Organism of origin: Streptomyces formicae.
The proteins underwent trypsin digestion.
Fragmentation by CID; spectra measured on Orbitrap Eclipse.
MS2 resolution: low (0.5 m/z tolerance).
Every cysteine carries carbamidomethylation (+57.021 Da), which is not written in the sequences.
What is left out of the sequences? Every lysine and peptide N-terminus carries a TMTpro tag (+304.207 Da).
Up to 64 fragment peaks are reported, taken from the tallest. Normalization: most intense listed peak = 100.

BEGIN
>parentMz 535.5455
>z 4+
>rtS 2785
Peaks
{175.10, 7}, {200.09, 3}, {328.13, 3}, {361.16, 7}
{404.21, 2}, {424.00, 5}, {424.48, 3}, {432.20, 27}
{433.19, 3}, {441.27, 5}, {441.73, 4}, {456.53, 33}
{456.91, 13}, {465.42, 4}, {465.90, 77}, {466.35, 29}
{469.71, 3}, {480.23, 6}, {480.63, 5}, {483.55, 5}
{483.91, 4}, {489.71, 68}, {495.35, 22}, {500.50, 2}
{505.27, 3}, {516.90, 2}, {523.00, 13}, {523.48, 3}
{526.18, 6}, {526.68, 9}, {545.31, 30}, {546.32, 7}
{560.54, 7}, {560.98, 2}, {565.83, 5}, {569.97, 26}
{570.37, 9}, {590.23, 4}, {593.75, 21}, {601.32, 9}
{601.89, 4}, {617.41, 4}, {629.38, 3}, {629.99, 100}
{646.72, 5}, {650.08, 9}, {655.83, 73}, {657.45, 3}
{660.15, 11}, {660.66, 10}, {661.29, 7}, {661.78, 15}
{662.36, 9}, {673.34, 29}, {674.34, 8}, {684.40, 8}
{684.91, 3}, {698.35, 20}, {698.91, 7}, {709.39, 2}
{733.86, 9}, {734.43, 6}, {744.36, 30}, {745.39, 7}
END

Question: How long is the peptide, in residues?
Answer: 17 residues long.

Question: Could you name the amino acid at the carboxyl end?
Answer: R, arginine.

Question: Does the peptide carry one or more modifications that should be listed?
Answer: None to report.

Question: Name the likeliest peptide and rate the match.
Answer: {"QREEIVAAGHAQLAADR": 0.99}

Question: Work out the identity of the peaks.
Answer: y1 175.10; y3 361.16; y4 432.20; y5 545.31; y6 673.34; y7 744.36; y8^2+ 441.27; y9^2+ 469.71; y10^2+ 505.27; b8^2+ 601.32; b9^2+ 629.99; b10^2+ 698.35; b10^3+ 465.90; b11^2+ 733.86; b11^3+ 489.71; b14^3+ 593.75; b16^3+ 655.83; y16^3+ or b13^3+ 569.97; y5 13C 546.32; y6 13C 674.34; y7 13C 745.39